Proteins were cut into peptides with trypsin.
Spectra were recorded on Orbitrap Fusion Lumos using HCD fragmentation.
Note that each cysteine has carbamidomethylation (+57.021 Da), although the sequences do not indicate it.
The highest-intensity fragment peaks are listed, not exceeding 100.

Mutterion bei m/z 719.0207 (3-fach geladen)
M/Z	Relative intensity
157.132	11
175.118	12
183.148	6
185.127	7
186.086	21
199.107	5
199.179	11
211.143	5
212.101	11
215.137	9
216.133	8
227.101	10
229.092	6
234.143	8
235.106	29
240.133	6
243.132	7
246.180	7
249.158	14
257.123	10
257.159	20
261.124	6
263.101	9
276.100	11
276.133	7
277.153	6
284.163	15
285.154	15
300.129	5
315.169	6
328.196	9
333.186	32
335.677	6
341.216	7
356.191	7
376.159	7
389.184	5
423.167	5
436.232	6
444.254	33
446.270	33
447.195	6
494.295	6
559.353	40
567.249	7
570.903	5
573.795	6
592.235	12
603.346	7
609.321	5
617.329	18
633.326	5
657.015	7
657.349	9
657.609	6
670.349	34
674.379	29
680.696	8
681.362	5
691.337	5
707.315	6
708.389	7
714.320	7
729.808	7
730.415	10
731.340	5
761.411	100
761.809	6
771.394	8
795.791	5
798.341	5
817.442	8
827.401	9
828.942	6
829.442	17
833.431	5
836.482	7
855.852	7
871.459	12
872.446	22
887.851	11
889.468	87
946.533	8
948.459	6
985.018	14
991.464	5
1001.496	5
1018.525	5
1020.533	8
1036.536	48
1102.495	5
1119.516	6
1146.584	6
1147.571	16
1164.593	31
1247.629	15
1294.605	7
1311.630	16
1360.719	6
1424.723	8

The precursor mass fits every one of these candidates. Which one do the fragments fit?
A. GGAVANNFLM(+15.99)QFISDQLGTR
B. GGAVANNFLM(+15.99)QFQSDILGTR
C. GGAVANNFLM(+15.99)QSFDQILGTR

Answer: B
Matched b and y ions per candidate: 14 for A, 17 for B and 14 for C.

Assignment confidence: 0.99
Marked peaks: 175.12 is y(1), 186.09 is b(3), 229.09 is internal NN, 257.16 is a(4), 261.12 is internal LM(+15.99), 276.10 is internal M(+15.99)Q, 276.13 is internal QF, 285.15 is b(4), 300.13 is internal ANN, 328.20 is a(5), 333.19 is y(3), 356.19 is b(5), 376.16 is internal NNF, 389.18 is internal LM(+15.99)Q, 423.17 is internal M(+15.99)QF, 436.23 is y(8)-H2O(2+), 446.27 is y(4), 447.20 is internal ANNF, 559.35 is y(5), 567.25 is b(7)-NH3, 573.80 is y(10)-H2O(2+), 657.35 is y(6)-NH3, 674.38 is y(6), 714.32 is b(8)-NH3, 731.34 is b(8), 761.41 is y(7), 827.40 is b(9)-NH3, 871.46 is y(8)-H2O, 872.45 is y(8)-NH3, 889.47 is y(8), 991.46 is b(10), 1018.53 is y(9)-H2O, 1036.54 is y(9), 1102.50 is b(11)-NH3, 1119.52 is b(11), 1146.58 is y(10)-H2O, 1147.57 is y(10)-NH3, 1164.59 is y(10), 1247.63 is y(11)-CH4SO, 1294.61 is y(11)-NH3, 1311.63 is y(11), 1360.72 is y(12)-CH4SO, 1424.72 is y(12)